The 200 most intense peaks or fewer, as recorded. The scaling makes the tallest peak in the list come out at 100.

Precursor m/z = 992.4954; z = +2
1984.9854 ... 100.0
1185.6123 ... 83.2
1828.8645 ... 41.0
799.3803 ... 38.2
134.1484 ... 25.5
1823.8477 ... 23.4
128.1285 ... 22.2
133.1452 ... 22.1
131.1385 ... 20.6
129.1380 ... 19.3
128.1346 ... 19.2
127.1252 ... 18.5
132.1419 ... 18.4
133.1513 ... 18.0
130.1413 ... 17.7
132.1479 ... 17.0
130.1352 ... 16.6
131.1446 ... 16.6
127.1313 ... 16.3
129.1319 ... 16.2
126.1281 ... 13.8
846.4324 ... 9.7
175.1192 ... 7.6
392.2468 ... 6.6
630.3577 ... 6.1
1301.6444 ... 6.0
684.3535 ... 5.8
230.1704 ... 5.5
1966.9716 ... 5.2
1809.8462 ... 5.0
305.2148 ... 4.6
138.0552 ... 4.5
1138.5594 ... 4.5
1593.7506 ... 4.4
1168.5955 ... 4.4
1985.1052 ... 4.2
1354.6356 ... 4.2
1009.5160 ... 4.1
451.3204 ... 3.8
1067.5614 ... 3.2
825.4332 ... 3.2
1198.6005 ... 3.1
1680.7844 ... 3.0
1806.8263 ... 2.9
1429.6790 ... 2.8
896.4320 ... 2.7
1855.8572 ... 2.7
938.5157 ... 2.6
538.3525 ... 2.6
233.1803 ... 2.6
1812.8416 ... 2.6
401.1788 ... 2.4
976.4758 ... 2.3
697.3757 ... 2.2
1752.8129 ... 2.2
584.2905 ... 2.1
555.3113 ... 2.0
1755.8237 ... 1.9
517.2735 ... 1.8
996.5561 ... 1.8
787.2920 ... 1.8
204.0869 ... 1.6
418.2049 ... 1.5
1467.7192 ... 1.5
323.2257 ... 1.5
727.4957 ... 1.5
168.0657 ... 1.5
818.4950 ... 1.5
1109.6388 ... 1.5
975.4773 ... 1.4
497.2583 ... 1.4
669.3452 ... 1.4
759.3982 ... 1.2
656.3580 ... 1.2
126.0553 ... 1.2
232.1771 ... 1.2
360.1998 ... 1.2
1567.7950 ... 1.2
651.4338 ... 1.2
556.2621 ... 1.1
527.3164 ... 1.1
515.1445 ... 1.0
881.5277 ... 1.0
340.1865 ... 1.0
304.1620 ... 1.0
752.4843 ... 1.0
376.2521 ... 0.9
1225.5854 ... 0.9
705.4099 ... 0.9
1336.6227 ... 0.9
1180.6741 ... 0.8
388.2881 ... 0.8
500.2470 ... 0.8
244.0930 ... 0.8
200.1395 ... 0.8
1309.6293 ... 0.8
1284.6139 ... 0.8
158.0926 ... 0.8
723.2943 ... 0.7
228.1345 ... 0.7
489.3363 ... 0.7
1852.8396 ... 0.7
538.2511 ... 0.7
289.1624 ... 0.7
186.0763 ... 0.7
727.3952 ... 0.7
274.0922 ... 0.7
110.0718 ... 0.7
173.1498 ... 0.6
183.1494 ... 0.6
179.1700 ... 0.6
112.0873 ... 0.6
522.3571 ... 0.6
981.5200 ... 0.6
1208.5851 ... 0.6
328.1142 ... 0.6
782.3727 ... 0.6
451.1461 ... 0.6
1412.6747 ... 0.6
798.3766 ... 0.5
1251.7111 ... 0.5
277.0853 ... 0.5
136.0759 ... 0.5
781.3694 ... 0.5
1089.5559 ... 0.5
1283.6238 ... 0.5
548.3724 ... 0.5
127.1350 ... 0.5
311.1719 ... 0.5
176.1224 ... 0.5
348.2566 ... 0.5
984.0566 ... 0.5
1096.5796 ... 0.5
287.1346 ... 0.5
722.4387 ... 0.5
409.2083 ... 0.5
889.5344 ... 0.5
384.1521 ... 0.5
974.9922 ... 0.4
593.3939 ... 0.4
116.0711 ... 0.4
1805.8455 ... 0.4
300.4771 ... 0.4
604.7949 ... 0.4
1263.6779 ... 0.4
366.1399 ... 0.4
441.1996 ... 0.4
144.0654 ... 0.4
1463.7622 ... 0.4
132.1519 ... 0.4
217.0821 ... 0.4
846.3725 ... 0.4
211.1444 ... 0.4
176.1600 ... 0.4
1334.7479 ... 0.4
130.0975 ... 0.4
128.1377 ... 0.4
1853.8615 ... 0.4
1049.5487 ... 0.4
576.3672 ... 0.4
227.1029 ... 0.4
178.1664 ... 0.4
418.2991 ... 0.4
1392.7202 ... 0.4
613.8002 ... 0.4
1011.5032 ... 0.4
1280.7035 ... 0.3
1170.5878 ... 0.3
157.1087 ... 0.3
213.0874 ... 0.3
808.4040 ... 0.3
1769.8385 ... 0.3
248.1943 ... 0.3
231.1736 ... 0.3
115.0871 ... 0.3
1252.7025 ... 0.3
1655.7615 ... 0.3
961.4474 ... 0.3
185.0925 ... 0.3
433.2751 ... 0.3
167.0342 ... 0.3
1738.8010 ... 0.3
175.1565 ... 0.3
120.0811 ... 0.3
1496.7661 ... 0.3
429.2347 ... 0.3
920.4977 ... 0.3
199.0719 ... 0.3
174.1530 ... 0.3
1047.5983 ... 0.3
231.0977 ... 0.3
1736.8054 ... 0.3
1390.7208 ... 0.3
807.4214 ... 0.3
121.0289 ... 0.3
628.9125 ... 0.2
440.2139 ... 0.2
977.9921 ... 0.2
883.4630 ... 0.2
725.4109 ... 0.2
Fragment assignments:
y1	175.1192
y2	304.1620
y3	418.2049
y4	517.2735
y5	630.3577
y6	759.3982
y7	846.4324
y8	975.4773
y10	1185.6123
y12	1429.6790
b1	392.2468
b2	555.3113
b3	684.3535
b4	799.3803
b5	896.4320
b6	1009.5160
b7	1138.5594
b8	1225.5854
b9	1354.6356
b10	1467.7192
y1-H2O	157.1087
y1-NH3	158.0926
y2-NH3	287.1346
y3-NH3	401.1788
y4-NH3	500.2470
y10-NH3	1168.5955
y11-NH3	1283.6238
b4-H2O	781.3694
b9-H2O	1336.6227
a2	527.3164
a3	656.3580
a6	981.5200
PI-CO internal	183.1494
DP-CO internal	185.0925
ES-H2O internal	199.0719
PI internal	211.1444
DP internal	213.0874
ES internal	217.0821
NE internal	244.0930
PIE internal	340.1865
SEIV internal	429.2347
PIESE internal	556.2621
PIESEI internal	669.3452
immonium R-NH3	112.0873
immonium Y	136.0759
cleaved tag	305.2148
reporter	126.1281
reporter	127.1252
reporter	127.1313
reporter	127.1350
reporter	128.1285
reporter	128.1346
reporter	128.1377
reporter	129.1319
reporter	129.1380
reporter	130.1352
reporter	130.1413
reporter	131.1385
reporter	131.1446
reporter	132.1419
reporter	132.1479
reporter	132.1519
reporter	133.1452
reporter	133.1513
reporter	134.1484
y1 isotope	176.1224
Best candidate: (tmtpro)-SYEDPIESEIVNER
ID confidence: 99%
Next best: none found
PTMs: a TMTpro tag on the N-terminus
Formula: C79[13C]7H135N19[15N]2O32
Monoisotopic mass: 1982.9758 Da
Error: +0.2 ppm
Backbone bonds with an ion: 13 of 13
Protein's organism: Python bivittatus
Neutral mass: 1982.976 Da
Order taken from the database: none

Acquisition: The biological source of the sample is Python bivittatus. Recorded for this sample: material: heart ventricle tissue; mixed: pooled feeding timepoints (TMT multiplex). Proteins were digested with trypsin. Mass spectrometer: Q Exactive HF-X. Charge deconvolution was applied to those fragments whose charge was readable.